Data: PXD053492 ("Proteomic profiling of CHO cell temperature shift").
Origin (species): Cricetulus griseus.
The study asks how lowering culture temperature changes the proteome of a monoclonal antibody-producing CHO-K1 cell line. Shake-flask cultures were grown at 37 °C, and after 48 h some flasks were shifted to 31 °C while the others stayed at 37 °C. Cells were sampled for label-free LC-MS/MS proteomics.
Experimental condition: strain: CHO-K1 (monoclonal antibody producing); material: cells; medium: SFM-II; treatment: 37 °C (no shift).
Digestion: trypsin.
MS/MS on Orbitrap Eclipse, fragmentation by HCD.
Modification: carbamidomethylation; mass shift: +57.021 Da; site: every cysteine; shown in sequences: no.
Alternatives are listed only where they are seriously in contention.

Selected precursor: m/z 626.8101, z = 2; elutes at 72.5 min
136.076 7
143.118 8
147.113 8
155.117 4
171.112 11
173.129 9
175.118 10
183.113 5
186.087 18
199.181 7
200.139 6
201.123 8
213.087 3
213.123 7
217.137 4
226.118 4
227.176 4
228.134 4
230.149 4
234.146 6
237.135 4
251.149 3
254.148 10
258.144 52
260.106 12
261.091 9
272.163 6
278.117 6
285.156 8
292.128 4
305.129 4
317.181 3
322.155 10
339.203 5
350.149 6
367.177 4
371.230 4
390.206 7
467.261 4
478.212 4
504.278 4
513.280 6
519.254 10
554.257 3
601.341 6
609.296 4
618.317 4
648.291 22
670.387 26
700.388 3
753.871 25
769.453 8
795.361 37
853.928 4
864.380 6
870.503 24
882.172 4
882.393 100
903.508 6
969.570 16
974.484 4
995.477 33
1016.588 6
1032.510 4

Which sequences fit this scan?
SGLLSFEESQR
Match confidence: 0.99

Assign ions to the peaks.
882.393 y7; 258.144 b3; 795.361 y6; 995.477 y8; 648.291 y5; 171.112 GL internal; 175.118 y1; 519.254 y4; 173.129 LS-CO internal; 201.123 LS internal; 143.118 GL-CO internal; 199.181 LL-CO internal; 390.206 y3; 864.380 y7-H2O; 183.113 LS-H2O internal; 227.176 LL internal; 371.230 b4; 230.149 a3
Likely also present: ANVVTVPTSLPR, 2+, precursor 627.36. Ions: 186.087 b2; 285.156 b3; 670.387 y6; 769.453 y7; 870.503 y8; 969.570 y9